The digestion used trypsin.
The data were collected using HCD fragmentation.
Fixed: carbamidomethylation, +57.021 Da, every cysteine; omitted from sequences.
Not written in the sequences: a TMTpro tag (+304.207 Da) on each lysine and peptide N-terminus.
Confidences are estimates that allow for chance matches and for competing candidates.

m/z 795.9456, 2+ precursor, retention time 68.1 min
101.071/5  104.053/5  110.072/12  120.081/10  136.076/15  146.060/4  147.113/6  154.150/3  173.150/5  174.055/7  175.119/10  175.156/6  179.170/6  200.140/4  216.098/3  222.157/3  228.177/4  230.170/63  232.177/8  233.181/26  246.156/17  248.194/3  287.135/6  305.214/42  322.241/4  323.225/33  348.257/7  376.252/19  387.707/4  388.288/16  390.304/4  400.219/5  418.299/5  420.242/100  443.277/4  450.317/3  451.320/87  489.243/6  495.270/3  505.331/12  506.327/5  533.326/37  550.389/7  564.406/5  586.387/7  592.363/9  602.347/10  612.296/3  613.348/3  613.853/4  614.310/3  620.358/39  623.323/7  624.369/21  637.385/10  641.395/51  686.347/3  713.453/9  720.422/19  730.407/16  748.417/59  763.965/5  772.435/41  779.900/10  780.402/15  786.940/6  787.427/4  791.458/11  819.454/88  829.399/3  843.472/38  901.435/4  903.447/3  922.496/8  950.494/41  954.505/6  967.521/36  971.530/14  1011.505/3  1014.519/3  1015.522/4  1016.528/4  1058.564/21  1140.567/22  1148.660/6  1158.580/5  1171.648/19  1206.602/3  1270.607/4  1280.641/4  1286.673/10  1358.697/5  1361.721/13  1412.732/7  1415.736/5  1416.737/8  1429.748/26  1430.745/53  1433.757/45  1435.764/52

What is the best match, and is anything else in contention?
DLSQAMW(kyn)K
Match probability: 90%

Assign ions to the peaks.
101.071 -> Imm-Q, 104.053 -> Imm-M, 216.098 -> internal SQ, 287.135 -> internal SQA, 305.214 -> intact tag, 400.219 -> internal LSQA, 420.242 -> b1, 451.320 -> y1, 505.331 -> a2, 533.326 -> b2, 592.363 -> a3, 602.347 -> b3-H2O, 620.358 -> b3, 624.369 -> y2-NH3, 641.395 -> y2, 720.422 -> a4, 730.407 -> b4-H2O, 748.417 -> b4, 772.435 -> y3, 786.940 -> p-H2O²⁺, 787.427 -> p-NH3²⁺, 791.458 -> a5, 819.454 -> b5, 843.472 -> y4, 922.496 -> a6, 950.494 -> b6, 954.505 -> y5-NH3, 971.530 -> y5, 1058.564 -> y6, 1140.567 -> b7, 1171.648 -> y7

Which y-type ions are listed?
y1, y2, y3, y4, y5, y6 and y7.

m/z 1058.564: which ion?
m/z 1058.564 is due to y6, that is, the last 6 residues (SQAMWK), charge 1+.

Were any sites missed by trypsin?
Zero.